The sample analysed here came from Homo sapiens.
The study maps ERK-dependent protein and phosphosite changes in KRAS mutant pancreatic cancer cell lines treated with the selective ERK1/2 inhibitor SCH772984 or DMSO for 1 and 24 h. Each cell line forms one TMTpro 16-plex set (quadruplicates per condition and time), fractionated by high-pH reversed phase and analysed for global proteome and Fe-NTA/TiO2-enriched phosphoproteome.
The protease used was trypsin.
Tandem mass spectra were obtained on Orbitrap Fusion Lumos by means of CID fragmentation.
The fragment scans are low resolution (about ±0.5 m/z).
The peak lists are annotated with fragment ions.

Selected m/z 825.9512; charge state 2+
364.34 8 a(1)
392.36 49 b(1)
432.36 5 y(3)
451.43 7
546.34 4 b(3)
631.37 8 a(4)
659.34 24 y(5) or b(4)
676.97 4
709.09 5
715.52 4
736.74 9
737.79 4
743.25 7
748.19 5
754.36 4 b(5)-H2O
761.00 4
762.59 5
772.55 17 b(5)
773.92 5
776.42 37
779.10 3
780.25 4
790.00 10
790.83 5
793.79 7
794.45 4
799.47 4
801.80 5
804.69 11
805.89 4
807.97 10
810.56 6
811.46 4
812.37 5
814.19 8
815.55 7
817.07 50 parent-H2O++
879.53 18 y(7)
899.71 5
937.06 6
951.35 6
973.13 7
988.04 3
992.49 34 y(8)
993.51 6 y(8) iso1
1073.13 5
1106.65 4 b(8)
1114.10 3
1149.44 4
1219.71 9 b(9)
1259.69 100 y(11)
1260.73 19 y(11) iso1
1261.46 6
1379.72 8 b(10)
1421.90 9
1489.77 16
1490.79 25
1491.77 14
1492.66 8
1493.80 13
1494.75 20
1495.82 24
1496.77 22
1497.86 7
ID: [+304.2071]-SPGILGYNIC[+57.0215]PR, probability 99%
Mods: a TMTpro tag on the N-terminus and carbamidomethylation on C10
Elemental formula: C67[13C]7H120N18[15N]2O20S
Calculated mass: 1649.8884 Da
Mass error: -0.3 ppm
Matched intensity: 48%
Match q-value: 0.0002
Source protein: Isoform 2 of Synaptopodin (SYNPO, Q8N3V7-2)
Position in protein: 871-882